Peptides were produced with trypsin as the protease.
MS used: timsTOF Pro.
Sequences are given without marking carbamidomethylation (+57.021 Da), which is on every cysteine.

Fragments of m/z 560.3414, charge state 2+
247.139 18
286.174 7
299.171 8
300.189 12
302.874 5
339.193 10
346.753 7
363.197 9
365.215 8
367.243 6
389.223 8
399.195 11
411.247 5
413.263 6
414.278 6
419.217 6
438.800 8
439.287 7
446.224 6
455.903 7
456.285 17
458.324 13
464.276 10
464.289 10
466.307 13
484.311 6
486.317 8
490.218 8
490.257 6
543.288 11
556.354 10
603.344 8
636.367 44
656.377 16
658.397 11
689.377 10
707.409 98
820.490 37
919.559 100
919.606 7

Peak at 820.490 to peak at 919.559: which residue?
The gap equals 99.069 and corresponds to valine (V), which has a residue mass of 99.068.

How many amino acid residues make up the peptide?
Residue count: 11.

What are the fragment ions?
365.22 [y3 +FAK], 464.29 [y4 +V], 636.37 [y6 +TA], 707.41 [y7 +A], 820.49 [y8 +L], 919.56 [y9 +V], 300.19 [b3 +TVV], 484.31 [b5 +LA], 466.31 [b5-H2O], 286.17 [internal-LAT]

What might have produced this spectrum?
TVVLATAVFAK, probability 99%

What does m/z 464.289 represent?
The signal at m/z 464.289 corresponds to y4, namely the last 4 residues (VFAK), charge 1+.

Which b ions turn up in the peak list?
b3 and b5.

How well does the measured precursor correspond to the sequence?
The theoretical value, m/z 560.3422, yields a relative error of -1.5 ppm.

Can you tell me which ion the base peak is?
mz=919.559; ion=y9; description=the last 9 residues (VLATAVFAK), charge 1+